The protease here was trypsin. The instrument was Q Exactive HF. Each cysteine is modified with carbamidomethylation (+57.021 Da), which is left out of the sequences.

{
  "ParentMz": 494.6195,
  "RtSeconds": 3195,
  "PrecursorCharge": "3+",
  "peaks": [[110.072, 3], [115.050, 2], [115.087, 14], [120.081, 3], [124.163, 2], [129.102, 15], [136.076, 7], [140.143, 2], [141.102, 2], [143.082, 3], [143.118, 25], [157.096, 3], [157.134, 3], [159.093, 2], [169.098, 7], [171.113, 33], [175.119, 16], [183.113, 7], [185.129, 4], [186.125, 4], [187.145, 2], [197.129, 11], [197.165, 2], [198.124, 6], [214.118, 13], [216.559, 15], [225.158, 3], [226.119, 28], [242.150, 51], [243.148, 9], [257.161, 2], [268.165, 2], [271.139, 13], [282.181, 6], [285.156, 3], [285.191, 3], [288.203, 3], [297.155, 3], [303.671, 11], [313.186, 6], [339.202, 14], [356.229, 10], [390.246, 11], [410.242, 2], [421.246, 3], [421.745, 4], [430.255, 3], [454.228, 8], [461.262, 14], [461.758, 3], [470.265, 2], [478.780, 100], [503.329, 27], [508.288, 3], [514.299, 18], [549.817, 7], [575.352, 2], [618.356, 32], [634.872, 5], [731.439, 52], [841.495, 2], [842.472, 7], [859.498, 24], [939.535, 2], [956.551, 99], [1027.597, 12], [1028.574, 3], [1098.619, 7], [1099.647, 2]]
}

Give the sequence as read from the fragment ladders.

The precursor appears at m/z 494.6195 with charge 3+; its neutral mass is 1480.837 Da.

In the y series, reading runs from the C-terminus and begins at water plus a proton (19.018):
y1 175.119: +156.101 = R
y3 390.246: +215.127 = perhaps K + S (order unknown)
y4 503.329: +113.083 = L/I
y5 618.356: +115.027 = D
y6 731.439: +113.083 = L/I
y7 859.498: +128.059 = Q
y8 956.551: +97.053 = P
y9 1027.597: +71.046 = A
y10 1098.619: +71.022 = A
MH+ - last y ion: 383.22 = a gap, left open

The b ladder begins at 1.007 (a proton) and is read from the N-terminus:
b? 115.050: +114.043 = a mass that would fit N, or G + G
b? 214.118: +99.068 = V
b? 271.139: +57.021 = G

From b 271.139, y 1098.619 and the neutral mass: 113.09 = L/I

These steps get as far as <114.043>VGLAAPQLDL<215.127>R, leaving the gaps open. L stands for leucine or isoleucine, which have the same mass.

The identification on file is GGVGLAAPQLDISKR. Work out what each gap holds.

The gap of 114.043 is GG, calculated 114.043.
The gap of 215.127 is SK, calculated 215.127.
The peptide's calculated mass is 1480.836 Da.

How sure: confident
Peak identities: 115.050 [b2], 115.087 [internal AA-CO], 129.102 [internal GV-CO], 141.102 [internal AP-CO], 143.082 [internal AA], 143.118 [internal GL-CO], 157.096 [internal GV], 157.134 [internal LA-CO], 169.098 [internal AP], 171.113 [internal GL], 175.119 [y1], 185.129 [internal LA], 186.125 [a3], 198.124 [internal PQ-CO], 214.118 [b3], 226.119 [internal PQ], 242.150 [internal QL], 271.139 [b4], 297.155 [internal APQ], 313.186 [internal GLAA], 339.202 [internal PQL], 390.246 [y3], 410.242 [internal APQL], 421.246 [y7-H2O²⁺], 421.745 [y7-NH3²⁺], 430.255 [y7²⁺], 454.228 [internal PQLD], 470.265 [y8-NH3²⁺], 478.780 [y8²⁺], 503.329 [y4], 508.288 [b7-H2O], 514.299 [y9²⁺], 549.817 [y10²⁺], 618.356 [y5], 634.872 [y12²⁺], 731.439 [y6], 841.495 [y7-H2O], 842.472 [y7-NH3], 859.498 [y7], 939.535 [y8-NH3], 956.551 [y8], 1027.597 [y9], 1098.619 [y10]